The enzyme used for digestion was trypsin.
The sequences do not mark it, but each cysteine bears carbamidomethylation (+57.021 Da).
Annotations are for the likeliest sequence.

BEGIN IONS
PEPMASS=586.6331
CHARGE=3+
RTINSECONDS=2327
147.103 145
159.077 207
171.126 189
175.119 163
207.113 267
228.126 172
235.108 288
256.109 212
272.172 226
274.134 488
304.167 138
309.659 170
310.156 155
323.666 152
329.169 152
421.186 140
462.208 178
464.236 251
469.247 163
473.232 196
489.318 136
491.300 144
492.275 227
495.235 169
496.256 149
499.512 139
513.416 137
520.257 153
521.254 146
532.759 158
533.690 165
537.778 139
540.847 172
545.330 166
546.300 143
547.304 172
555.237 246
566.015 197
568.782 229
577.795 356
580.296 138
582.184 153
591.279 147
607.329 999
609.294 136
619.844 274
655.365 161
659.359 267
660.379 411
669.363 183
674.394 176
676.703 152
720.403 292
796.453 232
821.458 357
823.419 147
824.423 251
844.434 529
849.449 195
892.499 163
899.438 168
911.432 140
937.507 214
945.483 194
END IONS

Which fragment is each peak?
159.077 b(2), 175.119 y(1), 272.172 y(2), 304.167 y(5)²⁺, 492.275 y(4)-H2O, 607.329 y(5), 669.363 y(13)²⁺, 720.403 y(6), 821.458 y(7), 892.499 y(8)

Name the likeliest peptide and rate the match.
ASDFVSASTATLPTHPR
How sure: almost certain, 99%

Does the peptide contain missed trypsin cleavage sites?
Zero missed sites.

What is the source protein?
Uncharacterized protein (TGME49_208400, S8GUV7), residues 1631 to 1647.

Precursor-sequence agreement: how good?
The calculated m/z comes out at 586.6321, for an error of +1.7 ppm.

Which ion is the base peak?
Identity of m/z 607.329: y(5) - the last 5 residues (PTHPR), charge 1+.